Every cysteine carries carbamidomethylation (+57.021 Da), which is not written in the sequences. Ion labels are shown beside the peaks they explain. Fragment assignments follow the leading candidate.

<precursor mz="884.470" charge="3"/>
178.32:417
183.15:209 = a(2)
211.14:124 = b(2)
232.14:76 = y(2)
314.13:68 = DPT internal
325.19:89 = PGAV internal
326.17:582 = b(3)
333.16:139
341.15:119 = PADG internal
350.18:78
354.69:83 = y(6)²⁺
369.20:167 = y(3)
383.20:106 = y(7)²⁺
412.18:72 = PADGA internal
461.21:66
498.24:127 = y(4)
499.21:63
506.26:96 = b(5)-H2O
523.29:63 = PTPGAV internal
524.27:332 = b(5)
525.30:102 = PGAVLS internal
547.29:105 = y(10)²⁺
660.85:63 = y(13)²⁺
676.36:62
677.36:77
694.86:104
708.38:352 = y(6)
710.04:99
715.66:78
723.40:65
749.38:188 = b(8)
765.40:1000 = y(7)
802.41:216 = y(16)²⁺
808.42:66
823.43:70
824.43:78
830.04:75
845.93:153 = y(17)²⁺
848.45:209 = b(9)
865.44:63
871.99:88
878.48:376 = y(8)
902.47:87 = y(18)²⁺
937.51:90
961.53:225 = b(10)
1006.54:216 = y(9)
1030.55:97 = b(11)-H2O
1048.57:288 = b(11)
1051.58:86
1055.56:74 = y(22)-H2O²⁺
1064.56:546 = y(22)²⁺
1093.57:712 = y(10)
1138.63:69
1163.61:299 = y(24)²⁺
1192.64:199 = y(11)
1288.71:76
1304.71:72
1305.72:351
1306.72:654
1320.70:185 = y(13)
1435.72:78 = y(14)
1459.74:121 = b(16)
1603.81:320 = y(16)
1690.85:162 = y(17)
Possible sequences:
- PLDPTPGAVLSPADGAVSQLGPIEHGR - 90%
Modified residues: none
Calculated monoisotopic mass: 2650.3715 Da
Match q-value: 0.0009
Neutral mass: 2650.388 Da

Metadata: Experimental condition: organism: Homo sapiens; method: Orbitrap Fusion Lumos, trypsin digest, EThcD. Cleaved with trypsin. The fragmentation method was HCD.